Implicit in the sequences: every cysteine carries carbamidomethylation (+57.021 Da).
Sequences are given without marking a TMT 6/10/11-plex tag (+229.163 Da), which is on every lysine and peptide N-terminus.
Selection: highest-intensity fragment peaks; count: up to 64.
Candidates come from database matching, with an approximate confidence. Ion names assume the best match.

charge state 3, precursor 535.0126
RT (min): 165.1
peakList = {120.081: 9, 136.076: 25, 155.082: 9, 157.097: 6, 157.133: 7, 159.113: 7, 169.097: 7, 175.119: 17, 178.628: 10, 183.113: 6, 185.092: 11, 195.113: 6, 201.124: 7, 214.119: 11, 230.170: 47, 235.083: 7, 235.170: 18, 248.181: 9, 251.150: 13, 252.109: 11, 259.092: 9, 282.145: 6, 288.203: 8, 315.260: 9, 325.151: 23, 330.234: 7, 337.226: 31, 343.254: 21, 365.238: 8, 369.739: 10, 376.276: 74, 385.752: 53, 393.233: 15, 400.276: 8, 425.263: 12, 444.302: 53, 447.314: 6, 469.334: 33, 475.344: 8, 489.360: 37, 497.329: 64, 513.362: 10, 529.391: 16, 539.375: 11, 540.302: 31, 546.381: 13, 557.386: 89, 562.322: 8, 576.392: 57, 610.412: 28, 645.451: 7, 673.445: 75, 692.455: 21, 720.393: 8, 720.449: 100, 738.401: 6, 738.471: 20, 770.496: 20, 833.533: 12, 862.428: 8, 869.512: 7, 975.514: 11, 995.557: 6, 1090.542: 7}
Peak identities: 376.276 = y1, 489.360 = y2, 576.392 = y3, 673.445 = y4, 337.226 = y4++, 770.496 = y5, 385.752 = y5++, 343.254 = b1, 444.302 = b2, 557.386 = b3, 720.449 = b4, 833.533 = b5, 539.375 = b3-H2O, 315.260 = a1, 529.391 = a3, 692.455 = a4, 157.097 = int PS-CO, 183.113 = int SI-H2O, 185.092 = int PS, 195.113 = int PP, 201.124 = int SI, 282.145 = int PPS, 136.076 = Y immonium, 230.170 = tag ion
ID: LTIYIPPSIK (prob. 99%)
Modifications: only the fixed ones
Elemental formula: C72[13C]8H133N13[15N]2O18
Calculated mass: 1602.0162 Da
Share of listed intensity explained: 61%
Backbone bonds with an ion: 9 of 9
From protein: Hemicentin-1 (HMCN1, Q96RW7)
Protein's organism: Homo sapiens
Measured neutral mass: 1602.016 Da
Order not fixed by the main ion series: none

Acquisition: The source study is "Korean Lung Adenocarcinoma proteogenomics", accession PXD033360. Species sampled: Homo sapiens. Sample conditions: material: lung tissue; clinical group: never-smoker lung adenocarcinoma without EGFR or ALK alteration; extract: tryptic peptides, high-pH reversed-phase fraction, global proteome; fraction: 7. Proteins were digested with trypsin. The fragmentation method was HCD, and the measurements were made on Q Exactive.